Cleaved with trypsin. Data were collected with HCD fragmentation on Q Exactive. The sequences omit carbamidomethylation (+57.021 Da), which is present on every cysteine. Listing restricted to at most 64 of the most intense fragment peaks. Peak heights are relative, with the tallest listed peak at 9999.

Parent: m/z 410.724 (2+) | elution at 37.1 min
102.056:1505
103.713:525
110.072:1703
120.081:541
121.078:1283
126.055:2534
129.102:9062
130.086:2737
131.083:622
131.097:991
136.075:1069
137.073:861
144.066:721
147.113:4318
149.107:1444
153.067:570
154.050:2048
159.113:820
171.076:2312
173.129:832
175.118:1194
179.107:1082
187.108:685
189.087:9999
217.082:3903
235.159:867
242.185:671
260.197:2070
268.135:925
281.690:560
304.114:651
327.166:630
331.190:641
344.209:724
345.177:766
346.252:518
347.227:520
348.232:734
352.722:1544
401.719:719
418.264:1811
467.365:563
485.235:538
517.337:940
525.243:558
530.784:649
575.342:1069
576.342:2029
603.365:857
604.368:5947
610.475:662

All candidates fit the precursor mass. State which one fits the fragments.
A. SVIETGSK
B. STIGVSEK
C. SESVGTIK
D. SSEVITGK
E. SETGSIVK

C, SESVGTIK.

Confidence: 98%
Interpreted peaks:
a2 189.087
y1-H2O 129.102
y6 604.368
y1 147.113
b2 217.082
y1-NH3 130.086
y2 260.197
y4 418.264
immonium E 102.056
y5 517.337
internal SV-CO 159.113
internal SVGT 345.177
precursor-H2O++ 401.719
internal SV 187.108
y2-H2O 242.185
b3 304.114